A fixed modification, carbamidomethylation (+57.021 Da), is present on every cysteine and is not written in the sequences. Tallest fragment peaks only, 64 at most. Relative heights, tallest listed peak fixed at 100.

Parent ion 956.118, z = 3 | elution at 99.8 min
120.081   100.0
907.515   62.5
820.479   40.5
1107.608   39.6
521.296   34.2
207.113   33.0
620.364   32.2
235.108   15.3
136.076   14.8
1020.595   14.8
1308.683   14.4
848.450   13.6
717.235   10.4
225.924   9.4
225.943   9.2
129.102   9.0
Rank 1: FSGSDEEKSEIDSFNSSLSSLVSSVTK
ID confidence: 90%
Lower-ranked matches: none
Mods: none
Molecular formula: C121H192N30O50
Cleavages seen: 8 of 26
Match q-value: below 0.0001
Peak labels: {"120.081": "immonium F", "129.102": "y1-H2O+", "207.113": "a2+", "235.108": "b2+", "521.296": "y5+", "620.364": "y6+", "820.479": "y8+", "907.515": "y9+", "1020.595": "y10+", "1107.608": "y11+", "1308.683": "y13+"}

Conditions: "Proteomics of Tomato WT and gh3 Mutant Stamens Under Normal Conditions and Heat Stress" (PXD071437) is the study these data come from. The sample was obtained from Solanum lycopersicum. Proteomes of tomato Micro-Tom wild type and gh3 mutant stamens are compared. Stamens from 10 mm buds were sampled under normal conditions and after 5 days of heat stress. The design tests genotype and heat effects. The sample: strain: Micro-Tom; material: stamens from 10 mm floral buds. Proteins were subjected to digestion with trypsin. Note that the instrument was Q Exactive.